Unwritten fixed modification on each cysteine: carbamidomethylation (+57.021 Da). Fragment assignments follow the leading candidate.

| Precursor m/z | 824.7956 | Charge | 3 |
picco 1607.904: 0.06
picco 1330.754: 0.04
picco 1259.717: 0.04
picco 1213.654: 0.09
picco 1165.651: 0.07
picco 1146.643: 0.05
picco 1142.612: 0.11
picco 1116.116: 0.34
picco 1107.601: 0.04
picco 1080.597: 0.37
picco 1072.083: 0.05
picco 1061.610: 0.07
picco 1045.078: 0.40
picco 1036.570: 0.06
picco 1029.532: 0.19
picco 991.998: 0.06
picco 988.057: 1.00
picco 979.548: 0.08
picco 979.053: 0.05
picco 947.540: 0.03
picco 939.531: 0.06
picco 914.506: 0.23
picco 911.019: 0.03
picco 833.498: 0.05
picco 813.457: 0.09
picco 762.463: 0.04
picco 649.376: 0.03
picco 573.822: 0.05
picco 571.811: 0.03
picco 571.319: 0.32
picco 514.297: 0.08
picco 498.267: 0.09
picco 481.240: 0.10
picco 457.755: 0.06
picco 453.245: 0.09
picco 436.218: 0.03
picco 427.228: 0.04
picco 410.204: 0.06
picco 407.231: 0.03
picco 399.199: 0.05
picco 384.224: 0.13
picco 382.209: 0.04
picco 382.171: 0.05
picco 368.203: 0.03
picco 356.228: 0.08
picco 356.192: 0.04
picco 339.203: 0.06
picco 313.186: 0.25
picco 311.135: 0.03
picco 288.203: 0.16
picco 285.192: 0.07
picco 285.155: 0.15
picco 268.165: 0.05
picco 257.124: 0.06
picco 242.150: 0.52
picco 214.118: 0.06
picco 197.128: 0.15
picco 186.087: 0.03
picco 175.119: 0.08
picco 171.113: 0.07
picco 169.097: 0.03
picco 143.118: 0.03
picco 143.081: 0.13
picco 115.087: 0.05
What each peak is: 175.12 [y1+], 288.20 [y2+], 514.30 [y4+], 571.32 [y5+], 813.46 [y6+], 407.23 [y6++], 914.51 [y7+], 457.76 [y7++], 1029.53 [y8+], 1142.61 [y9+], 571.81 [y9++], 1213.65 [y10+], 1607.90 [y14+], 911.02 [y16++], 939.53 [y17++], 988.06 [y18++], 1045.08 [y19++], 1080.60 [y20++], 1116.12 [y21++], 1165.65 [y22++], 143.08 [b2+], 242.15 [b3+], 313.19 [b4+], 384.22 [b5+], 498.27 [b6+], 1146.64 [b13+], 573.82 [b13++], 1259.72 [b14+], 1330.75 [b15+], 979.05 [y18-H2O++], 979.55 [y18-NH3++], 1036.57 [y19-NH3++], 1072.08 [y20-NH3++], 1107.60 [y21-NH3++], 481.24 [b6-NH3+], 115.09 [a2+], 285.19 [a4+], 356.23 [a5+], 143.12 [int AV-CO], 171.11 [int AV], 186.09 [int AN], 257.12 [int AAN], 356.19 [int VAAN], 368.20 [int PGGR]
Peptide candidates:
* AAVAANPGGRPLAIALDTK(gg)GPEIR (99%)
PTMs: a diglycine remnant of ubiquitin on K19; Error: +1.7 ppm; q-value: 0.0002; Protein: Pyruvate kinase (A0A0F7SM74); Protein positions: 83-106; Species: Phaffia rhodozyma; Measured neutral mass: 2471.365 Da; Order taken from the database: G9-R10, P11-A13, P21-E22

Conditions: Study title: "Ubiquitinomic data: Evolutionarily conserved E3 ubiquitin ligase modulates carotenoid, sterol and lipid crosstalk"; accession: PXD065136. In terms of species, the sample is from Phaffia rhodozyma. Sample details: strain: CBS 6938; material: cells; time: 12 h culture; extract: K-ε-GG ubiquitin remnant peptide enrichment. The sample was digested using trypsin. Acquisition: HCD on Q Exactive HF-X.